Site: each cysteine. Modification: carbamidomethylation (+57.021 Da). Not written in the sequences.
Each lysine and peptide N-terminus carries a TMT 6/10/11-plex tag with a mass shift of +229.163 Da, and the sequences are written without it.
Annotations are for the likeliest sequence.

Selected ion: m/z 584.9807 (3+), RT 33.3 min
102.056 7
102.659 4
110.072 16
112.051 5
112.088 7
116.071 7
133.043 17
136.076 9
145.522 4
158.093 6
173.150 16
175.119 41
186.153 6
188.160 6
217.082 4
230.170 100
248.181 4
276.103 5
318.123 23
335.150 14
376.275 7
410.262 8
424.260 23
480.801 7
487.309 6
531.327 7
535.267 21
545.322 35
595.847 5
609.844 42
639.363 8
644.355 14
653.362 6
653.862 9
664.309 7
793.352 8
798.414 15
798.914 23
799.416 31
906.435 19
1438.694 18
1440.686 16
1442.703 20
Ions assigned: 175.119 (y1), 335.150 (y2), 535.267 (y4), 664.309 (y5), 793.352 (y6), 906.435 (y7), 424.260 (b3²⁺), 480.801 (b4²⁺), 545.322 (b5²⁺), 609.844 (b6²⁺), 653.362 (b7²⁺), 158.093 (y1-NH3), 318.123 (y2-NH3), 644.355 (b7-H2O²⁺), 217.082 (internal ES), 487.309 (internal KE), 102.056 (immonium E), 112.088 (immonium R-NH3), 133.043 (immonium C(cam)), 230.170 (intact tag), 653.862 (b7²⁺ M+1)
ID: MKELEESICR
Conf.: very strong
Precursor mass error: -6.4 ppm | Intensity explained: 63% | Bonds covered: 7 of 9 | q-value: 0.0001 | Measured neutral mass: 1751.920 Da | Stretches of unproven order: M1-E3

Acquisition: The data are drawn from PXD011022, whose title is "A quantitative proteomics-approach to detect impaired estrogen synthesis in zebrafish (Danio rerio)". Origin (species): Danio rerio. The sample: material: testis; time: 21 days exposure. The digesting enzyme was trypsin. Spectra from Q Exactive.